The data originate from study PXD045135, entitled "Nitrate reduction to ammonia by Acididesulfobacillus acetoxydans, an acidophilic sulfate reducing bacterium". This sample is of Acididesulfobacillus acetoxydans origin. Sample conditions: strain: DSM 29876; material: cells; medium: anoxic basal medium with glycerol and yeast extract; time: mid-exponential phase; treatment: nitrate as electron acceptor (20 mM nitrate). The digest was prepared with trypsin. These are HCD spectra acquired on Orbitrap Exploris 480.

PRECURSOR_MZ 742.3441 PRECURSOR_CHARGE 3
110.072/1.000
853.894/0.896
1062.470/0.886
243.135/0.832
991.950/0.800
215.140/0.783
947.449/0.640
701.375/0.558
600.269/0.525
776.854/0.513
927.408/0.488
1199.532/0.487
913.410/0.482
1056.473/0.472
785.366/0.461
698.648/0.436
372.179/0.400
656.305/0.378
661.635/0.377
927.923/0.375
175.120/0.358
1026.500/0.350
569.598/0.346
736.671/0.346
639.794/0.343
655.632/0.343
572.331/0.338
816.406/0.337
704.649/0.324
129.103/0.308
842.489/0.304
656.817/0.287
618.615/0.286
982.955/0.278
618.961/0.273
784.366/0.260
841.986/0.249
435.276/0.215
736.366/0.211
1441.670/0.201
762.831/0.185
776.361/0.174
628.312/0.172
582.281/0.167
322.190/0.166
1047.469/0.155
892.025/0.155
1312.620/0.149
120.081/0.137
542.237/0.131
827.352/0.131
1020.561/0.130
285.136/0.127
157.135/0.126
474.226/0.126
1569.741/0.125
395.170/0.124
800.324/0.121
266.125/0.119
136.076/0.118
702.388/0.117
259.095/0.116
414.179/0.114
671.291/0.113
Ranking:
* IEEFHQEIHDMDEHLFR: 99%
PTMs: none
Formula: C98H141N27O31S
Error: +4.4 ppm
Matched intensity: 79%
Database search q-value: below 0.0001
Protein: Uncharacterized protein (DEACI_0266, A0A8S0X2Z7)
Position in protein: 231-247
Measured neutral mass: 2224.010 Da
Peaks accounted for:
110.072/1.000 [immonium H]
853.894/0.896 [y13++]
1062.470/0.886 [y8]
243.135/0.832 [b2]
991.950/0.800 [y15++]
215.140/0.783 [a2]
947.449/0.640 [y7]
701.375/0.558 [y5]
600.269/0.525 [y9++]
776.854/0.513 [y12-NH3++]
927.408/0.488 [?]
1199.532/0.487 [y9]
913.410/0.482 [b7]
1056.473/0.472 [y16++]
785.366/0.461 [y12++]
698.648/0.436 [?]
372.179/0.400 [b3]
656.305/0.378 [b5]
661.635/0.377 [y15+++]
927.923/0.375 [?]
175.120/0.358 [y1]
1026.500/0.350 [b8]
569.598/0.346 [?]
736.671/0.346 [prec-NH3+++]
639.794/0.343 [b10++]
655.632/0.343 [?]
572.331/0.338 [y4]
816.406/0.337 [y6]
704.649/0.324 [y16+++]
129.103/0.308 [?]
842.489/0.304 [?]
656.817/0.287 [y10++]
618.615/0.286 [?]
982.955/0.278 [y15-H2O++]
618.961/0.273 [?]
784.366/0.260 [b6]
841.986/0.249 [?]
435.276/0.215 [y3]
736.366/0.211 [?]
1441.670/0.201 [y11]
762.831/0.185 [b12++]
776.361/0.174 [y12-H2O++]
628.312/0.172 [a5]
582.281/0.167 [b9++]
322.190/0.166 [y2]
1047.469/0.155 [y16-H2O++]
892.025/0.155 [?]
1312.620/0.149 [y10]
120.081/0.137 [immonium F]
542.237/0.131 [internal EFHQ]
827.352/0.131 [b13++]
1020.561/0.130 [?]
285.136/0.127 [internal FH]
157.135/0.126 [?]
474.226/0.126 [y7++]
1569.741/0.125 [y12]
395.170/0.124 [internal HQE]
800.324/0.121 [?]
266.125/0.119 [internal HQ]
136.076/0.118 [?]
702.388/0.117 [?]
259.095/0.116 [internal EE]
414.179/0.114 [internal EFH]
671.291/0.113 [?]